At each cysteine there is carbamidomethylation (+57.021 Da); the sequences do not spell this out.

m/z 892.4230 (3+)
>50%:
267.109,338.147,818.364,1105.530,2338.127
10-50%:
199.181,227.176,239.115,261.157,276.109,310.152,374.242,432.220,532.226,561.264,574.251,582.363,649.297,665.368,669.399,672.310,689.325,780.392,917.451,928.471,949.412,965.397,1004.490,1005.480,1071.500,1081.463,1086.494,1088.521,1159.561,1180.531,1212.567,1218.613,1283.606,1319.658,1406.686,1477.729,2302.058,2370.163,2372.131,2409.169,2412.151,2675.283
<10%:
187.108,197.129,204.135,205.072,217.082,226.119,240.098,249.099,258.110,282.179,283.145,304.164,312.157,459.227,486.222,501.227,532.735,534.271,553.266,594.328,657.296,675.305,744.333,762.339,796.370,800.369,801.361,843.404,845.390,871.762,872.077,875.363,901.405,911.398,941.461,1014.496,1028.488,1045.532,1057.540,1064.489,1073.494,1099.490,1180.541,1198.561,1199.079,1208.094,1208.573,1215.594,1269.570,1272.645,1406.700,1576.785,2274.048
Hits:
1. (fo)-THAPVDFDTSVASTITSHDAGYINK | 50%
2. T(fo)HAPVDFDTSVASTITSHDAGYINK | 35%
Assigned peaks under the best match: 187.108 is int(SV), 197.129 is int(PV), 217.082 is int(DT), 239.115 is a2, 249.099 is b2-18, 261.157 is y2, 267.109 is b2, 310.152 is a3, 312.157 is int(PVD), 338.147 is b3, 374.242 is y3, 459.227 is y8^2+, 534.271 is b5, 553.266 is y10^2+, 574.251 is int(PVDFD), 594.328 is y5, 649.297 is b6, 665.368 is y6, 675.305 is int(PVDFDT), 780.392 is y7, 796.370 is b7, 911.398 is b8, 917.451 is y8, 1004.490 is y9, 1005.480 is y19-17^2+, 1071.500 is y20^2+, 1081.463 is b10-18, 1088.521 is y10-17, 1099.490 is b10, 1105.530 is y10, 1180.531 is b11-18, 1198.561 is b11, 1218.613 is y11, 1269.570 is b12, 1319.658 is y12, 1406.686 is y13, 1477.729 is y14, 1576.785 is y15, 2274.048 is a22, 2302.058 is b22, 2338.127 is y22, 2409.169 is y23, 2675.283 is precursor

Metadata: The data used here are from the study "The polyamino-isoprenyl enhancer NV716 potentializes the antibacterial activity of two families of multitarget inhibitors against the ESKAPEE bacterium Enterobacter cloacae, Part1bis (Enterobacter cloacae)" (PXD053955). The sample comes from Enterobacter cloacae. Sample conditions: strain: ATCC 23355; material: cell lysate; extract: streptavidin enrichment of click-labelled proteins. Peptides were produced with trypsin as the protease. Instrument = Q Exactive Plus. Charge deconvolution was applied to those fragments whose charge was readable.